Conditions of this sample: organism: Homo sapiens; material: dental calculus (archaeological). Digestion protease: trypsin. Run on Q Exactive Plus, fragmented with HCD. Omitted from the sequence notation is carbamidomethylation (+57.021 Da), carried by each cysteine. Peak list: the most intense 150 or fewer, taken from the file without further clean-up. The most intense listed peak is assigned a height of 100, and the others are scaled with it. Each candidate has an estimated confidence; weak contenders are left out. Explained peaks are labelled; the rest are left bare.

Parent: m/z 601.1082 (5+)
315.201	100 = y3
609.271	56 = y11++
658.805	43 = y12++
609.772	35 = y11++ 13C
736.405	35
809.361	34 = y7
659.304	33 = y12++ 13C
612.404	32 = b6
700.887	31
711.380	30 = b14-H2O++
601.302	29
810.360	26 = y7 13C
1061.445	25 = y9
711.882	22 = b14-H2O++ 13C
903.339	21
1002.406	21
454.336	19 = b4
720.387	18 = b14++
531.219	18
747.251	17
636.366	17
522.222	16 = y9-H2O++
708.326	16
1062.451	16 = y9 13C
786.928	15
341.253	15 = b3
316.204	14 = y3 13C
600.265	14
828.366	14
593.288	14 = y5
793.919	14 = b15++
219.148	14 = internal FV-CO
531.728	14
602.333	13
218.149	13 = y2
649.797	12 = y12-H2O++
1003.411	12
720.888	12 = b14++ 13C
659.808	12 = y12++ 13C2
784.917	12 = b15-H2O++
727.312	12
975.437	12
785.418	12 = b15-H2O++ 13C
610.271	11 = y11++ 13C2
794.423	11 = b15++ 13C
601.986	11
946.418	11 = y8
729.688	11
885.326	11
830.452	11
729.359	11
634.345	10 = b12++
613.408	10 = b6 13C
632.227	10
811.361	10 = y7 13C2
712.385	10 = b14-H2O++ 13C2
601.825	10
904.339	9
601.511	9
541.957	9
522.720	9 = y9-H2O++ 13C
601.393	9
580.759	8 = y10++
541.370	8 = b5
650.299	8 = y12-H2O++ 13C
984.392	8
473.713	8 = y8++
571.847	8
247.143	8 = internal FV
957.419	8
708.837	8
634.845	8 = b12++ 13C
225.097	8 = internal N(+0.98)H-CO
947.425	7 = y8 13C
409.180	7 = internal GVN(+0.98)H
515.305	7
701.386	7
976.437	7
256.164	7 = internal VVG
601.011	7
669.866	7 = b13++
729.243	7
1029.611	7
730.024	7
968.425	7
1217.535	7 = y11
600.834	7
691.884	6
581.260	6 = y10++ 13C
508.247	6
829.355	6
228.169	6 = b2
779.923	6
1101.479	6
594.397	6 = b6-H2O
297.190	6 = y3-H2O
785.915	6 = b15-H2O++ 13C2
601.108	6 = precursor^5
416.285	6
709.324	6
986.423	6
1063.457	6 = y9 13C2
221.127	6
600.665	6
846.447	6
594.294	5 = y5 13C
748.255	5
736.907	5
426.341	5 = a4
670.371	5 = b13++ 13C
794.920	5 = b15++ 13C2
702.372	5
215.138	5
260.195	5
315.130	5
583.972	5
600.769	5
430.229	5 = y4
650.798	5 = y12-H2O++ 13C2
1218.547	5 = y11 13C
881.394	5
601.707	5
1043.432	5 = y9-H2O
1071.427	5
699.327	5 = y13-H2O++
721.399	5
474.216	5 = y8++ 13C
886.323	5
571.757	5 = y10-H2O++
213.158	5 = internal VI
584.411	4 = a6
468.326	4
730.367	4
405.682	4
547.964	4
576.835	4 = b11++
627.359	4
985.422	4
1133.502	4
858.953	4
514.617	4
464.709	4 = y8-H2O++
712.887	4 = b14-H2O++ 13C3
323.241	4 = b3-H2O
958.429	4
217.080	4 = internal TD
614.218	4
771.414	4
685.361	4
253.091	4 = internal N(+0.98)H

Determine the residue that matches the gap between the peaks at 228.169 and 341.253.
They sit 113.084 apart, and that matches leucine or isoleucine (L/I) (residue mass 113.084).

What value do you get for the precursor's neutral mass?
Subtract 1.00728 from the m/z and multiply the result by 5: 3000.505 Da.

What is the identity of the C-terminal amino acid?
The residue is lysine (K).

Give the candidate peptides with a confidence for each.
1. KVIISAPAKN(+0.98)EDATFVVGVN(+0.98)HTDYDPAK (95%)

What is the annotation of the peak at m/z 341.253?
The annotation at m/z 341.253 is b3, which stands for the first 3 residues (KVI), charge 1+.

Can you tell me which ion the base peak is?
The peak at m/z 315.201 is the ion y3, which here means the last 3 residues (PAK), charge 1+.

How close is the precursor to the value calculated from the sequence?
Against the calculated m/z of 601.1089, the error is -1.1 ppm.